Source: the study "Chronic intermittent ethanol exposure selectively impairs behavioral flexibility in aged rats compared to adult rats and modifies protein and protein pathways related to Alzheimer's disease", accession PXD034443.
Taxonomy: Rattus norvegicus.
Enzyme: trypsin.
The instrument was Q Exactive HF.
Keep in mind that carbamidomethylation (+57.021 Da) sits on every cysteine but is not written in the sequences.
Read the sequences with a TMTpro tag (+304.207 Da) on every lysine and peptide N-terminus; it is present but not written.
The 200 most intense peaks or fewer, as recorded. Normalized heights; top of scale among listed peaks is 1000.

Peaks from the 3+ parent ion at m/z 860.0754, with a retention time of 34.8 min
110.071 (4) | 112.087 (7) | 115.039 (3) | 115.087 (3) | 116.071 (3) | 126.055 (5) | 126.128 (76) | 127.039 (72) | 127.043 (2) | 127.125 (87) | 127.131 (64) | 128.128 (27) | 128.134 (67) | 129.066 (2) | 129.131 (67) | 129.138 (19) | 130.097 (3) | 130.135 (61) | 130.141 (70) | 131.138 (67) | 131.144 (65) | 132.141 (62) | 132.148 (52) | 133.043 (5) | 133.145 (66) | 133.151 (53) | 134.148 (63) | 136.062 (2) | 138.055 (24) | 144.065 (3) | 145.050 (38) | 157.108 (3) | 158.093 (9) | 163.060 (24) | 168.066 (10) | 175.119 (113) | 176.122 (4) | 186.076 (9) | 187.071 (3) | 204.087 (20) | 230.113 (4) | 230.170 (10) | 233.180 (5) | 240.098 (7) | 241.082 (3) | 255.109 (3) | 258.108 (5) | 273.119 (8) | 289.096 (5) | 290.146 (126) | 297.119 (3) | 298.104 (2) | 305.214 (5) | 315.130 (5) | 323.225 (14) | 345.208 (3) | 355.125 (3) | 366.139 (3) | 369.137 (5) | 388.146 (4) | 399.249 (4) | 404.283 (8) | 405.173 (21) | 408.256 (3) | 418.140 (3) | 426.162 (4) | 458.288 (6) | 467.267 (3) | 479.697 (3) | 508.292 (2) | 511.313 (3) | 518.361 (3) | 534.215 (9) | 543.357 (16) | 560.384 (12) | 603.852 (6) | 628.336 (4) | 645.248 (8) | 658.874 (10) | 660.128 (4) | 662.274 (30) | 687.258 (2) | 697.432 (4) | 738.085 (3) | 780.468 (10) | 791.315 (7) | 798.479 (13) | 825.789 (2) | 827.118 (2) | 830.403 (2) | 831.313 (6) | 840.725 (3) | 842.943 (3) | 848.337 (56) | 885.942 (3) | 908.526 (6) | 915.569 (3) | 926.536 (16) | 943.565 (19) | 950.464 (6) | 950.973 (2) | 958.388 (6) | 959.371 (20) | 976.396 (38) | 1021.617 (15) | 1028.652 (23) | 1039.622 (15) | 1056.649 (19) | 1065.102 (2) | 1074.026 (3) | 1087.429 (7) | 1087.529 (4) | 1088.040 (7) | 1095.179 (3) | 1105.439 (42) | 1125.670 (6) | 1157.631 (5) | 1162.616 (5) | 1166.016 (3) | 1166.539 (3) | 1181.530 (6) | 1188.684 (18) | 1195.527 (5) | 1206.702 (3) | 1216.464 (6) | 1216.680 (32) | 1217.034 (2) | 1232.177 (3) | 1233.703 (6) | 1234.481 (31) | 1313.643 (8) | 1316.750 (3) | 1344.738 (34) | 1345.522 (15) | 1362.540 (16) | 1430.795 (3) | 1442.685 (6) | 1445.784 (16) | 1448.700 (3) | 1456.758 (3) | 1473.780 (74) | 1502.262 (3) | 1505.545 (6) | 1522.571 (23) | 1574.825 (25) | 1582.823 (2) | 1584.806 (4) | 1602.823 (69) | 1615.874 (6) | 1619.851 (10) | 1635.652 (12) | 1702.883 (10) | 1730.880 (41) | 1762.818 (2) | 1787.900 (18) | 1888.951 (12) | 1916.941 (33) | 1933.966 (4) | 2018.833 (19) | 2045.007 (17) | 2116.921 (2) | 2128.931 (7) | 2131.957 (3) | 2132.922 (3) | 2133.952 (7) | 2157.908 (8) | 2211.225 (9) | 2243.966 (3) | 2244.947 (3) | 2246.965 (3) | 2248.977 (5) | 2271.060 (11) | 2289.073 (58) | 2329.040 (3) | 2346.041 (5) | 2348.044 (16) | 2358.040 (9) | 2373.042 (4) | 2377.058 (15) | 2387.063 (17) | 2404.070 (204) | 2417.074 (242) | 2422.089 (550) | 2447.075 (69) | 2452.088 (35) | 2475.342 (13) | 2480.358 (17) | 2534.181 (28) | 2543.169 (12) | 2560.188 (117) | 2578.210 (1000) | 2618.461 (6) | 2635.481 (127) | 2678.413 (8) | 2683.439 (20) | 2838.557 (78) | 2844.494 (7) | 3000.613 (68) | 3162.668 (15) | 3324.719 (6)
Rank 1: VRPGTQLCQEEQGEQEDDR - 99%
Modifications: only the fixed ones
Molecular formula: C97[13C]7H169N31[15N]2O41S
Calculated monoisotopic mass: 2577.2050 Da
Error: -0.2 ppm
Share of listed intensity explained: 60%
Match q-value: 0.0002
From protein: DNA (cytosine-5)-methyltransferase 1 (Dnmt1, Q9Z330)
Organism: Rattus norvegicus
Observed mass: 2577.204 Da
Residues whose order the peaks leave open: P3-T5
Labelled peaks:
175.119: y1
290.146: y2
405.173: y3
534.215: y4
662.274: y5
791.315: y6
848.337: y7
976.396: y8
1105.439: y9
1234.481: y10
1362.540: y11
1522.571: y12
1635.652: y13
2018.833: y17
404.283: b1
560.384: b2
408.256: b5²⁺
943.565: b6
1056.649: b7
1216.680: b8
1344.738: b9
1473.780: b10
1602.823: b11
1730.880: b12
1787.900: b13
1916.941: b14
2045.007: b15
1087.529: b16²⁺
2289.073: b17
157.108: y1-H2O
158.093: y1-NH3
273.119: y2-NH3
388.146: y3-NH3
645.248: y5-NH3
831.313: y7-NH3
958.388: y8-H2O
959.371: y8-NH3
479.697: y8-H2O²⁺
1087.429: y9-H2O
1216.464: y10-H2O
1345.522: y11-NH3
1505.545: y12-NH3
2157.908: y18-NH3
543.357: b2-NH3
697.432: b4-NH3
798.479: b5-NH3
399.249: b5-H2O²⁺
926.536: b6-NH3
1039.622: b7-NH3
1456.758: b10-NH3
1584.806: b11-H2O
885.942: b13-NH3²⁺
950.464: b14-NH3²⁺
2271.060: b17-H2O
2387.063: b18-NH3
915.569: a6
1028.652: a7
1188.684: a8
1316.750: a9
1445.784: a10
1574.825: a11
1702.883: a12
1888.951: a14
2578.210: parent
297.119: internal EQG-H2O
315.130: internal EQG
418.140: internal CQE
112.087: imm(R-NH3)
133.043: imm(C(cam))
305.214: tag ion
126.128: reporter
127.125: reporter
127.131: reporter
128.128: reporter
128.134: reporter
129.131: reporter
129.138: reporter
130.135: reporter
130.141: reporter
131.138: reporter
131.144: reporter
132.141: reporter
132.148: reporter
133.145: reporter
133.151: reporter
134.148: reporter
176.122: y1+i
950.973: b14-NH3²⁺+i
1088.040: b16²⁺+i